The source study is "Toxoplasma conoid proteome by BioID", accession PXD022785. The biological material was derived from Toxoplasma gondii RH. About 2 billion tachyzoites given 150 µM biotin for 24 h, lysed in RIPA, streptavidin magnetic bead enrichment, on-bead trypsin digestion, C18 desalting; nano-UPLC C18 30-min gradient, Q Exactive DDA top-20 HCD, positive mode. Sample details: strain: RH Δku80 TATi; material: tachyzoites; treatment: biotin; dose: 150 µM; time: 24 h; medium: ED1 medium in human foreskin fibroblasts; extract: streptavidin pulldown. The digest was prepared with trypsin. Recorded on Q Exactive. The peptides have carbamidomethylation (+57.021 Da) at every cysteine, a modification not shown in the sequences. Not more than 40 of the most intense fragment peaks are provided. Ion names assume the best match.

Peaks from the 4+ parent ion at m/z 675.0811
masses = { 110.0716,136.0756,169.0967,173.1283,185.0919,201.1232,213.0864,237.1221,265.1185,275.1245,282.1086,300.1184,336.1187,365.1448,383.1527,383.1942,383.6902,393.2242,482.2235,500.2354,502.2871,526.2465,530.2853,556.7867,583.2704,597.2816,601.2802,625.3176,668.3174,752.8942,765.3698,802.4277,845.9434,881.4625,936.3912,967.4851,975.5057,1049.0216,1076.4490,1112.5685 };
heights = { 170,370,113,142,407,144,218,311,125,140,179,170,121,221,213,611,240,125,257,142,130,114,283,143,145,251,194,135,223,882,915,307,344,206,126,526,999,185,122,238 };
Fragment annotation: {"526.2465": "y4", "597.2816": "y5", "668.3174": "y6", "765.3698": "y7", "975.5057": "y9", "1112.5685": "y10", "556.7867": "y10²⁺", "625.3176": "y11²⁺", "752.8942": "y14²⁺", "802.4277": "y15²⁺", "845.9434": "y16²⁺", "881.4625": "y17²⁺", "967.4851": "y19²⁺", "1049.0216": "y20²⁺", "213.0864": "b2", "300.1184": "b3", "500.2354": "b5", "601.2802": "b6", "936.3912": "b9", "282.1086": "b3-H2O", "383.1527": "b4-H2O", "482.2235": "b5-H2O", "583.2704": "b6-H2O", "1076.4490": "b11-H2O", "185.0919": "a2", "169.0967": "internal PA", "173.1283": "internal TV-CO", "201.1232": "internal TV", "237.1221": "internal TY-CO", "265.1185": "internal TY", "275.1245": "internal HH", "336.1187": "internal YGD", "393.2242": "internal GVVH", "110.0716": "immonium H", "136.0756": "immonium Y"}
Top candidate: DPSTVTYGDASVGVVHHPLPAAGMYR
Confidence: very high, 98%
Alternative assignments: none close
PTMs: none
Chemical formula: C119H181N33O37S
Monoisotopic mass: 2696.3017 Da
Precursor mass error: -2.4 ppm
Cleavages seen: 16 of 25
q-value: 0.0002